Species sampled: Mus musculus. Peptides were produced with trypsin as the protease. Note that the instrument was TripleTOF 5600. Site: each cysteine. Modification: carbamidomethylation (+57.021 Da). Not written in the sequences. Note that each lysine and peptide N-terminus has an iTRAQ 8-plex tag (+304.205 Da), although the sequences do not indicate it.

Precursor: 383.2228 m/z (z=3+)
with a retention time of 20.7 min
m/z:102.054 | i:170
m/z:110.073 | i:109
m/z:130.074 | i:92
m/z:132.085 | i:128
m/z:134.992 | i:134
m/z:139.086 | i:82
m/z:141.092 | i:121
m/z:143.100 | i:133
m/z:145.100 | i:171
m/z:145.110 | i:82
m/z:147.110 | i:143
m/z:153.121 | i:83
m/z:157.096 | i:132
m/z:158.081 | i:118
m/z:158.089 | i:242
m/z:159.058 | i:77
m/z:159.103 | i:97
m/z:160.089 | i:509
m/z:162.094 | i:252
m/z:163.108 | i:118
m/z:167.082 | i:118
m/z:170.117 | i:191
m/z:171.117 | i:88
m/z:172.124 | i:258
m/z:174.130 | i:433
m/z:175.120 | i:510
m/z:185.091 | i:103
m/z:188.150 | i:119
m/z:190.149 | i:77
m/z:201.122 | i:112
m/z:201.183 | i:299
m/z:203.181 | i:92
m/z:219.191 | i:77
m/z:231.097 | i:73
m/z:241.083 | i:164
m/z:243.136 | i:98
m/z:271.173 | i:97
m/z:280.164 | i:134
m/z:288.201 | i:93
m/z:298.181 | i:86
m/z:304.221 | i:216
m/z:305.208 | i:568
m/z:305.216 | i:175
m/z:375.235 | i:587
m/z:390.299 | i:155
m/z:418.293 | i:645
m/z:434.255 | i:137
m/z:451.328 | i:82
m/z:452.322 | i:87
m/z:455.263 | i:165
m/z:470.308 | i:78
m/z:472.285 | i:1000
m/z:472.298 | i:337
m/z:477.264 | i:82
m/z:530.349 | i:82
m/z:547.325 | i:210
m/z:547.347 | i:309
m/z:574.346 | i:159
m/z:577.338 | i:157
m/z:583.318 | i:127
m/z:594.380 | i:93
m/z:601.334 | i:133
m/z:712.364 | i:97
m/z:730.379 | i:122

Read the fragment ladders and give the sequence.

The neutral mass of the precursor (m/z 383.2228, 3+) is 1146.647 Da.

y ions in order from the C-terminus, measured from water plus a proton (19.018):
y1 175.120: +156.102 = R
y2 288.201: +113.081 = L/I
y3 375.235: +87.034 = S
y4 472.285: +97.050 = P
y5 601.334: +129.049 = E
y6 730.379: +129.045 = E
Remainder from the last y ion to MH+: 417.27 = L/I with the terminal +304.21

b ladder (N-terminus first), start = proton (1.007):
b1 418.293: +417.286 = L/I with the terminal +304.21
b2 547.347: +129.054 = E

Peptide: LEEPSLR | calculated mass: 1146.655 Da. The steps do not tell L from I, so the letters chosen there are not shown by the ladders.

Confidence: near certain, 99%
What each peak is: 102.054: Imm-E, 175.120: y1, 271.173: y2-NH3, 288.201: y2, 305.216: cleaved tag, 375.235: y3, 390.299: a1, 418.293: b1, 455.263: y4-NH3, 472.285: y4, 547.347: b2, 583.318: y5-H2O, 601.334: y5, 712.364: y6-H2O, 730.379: y6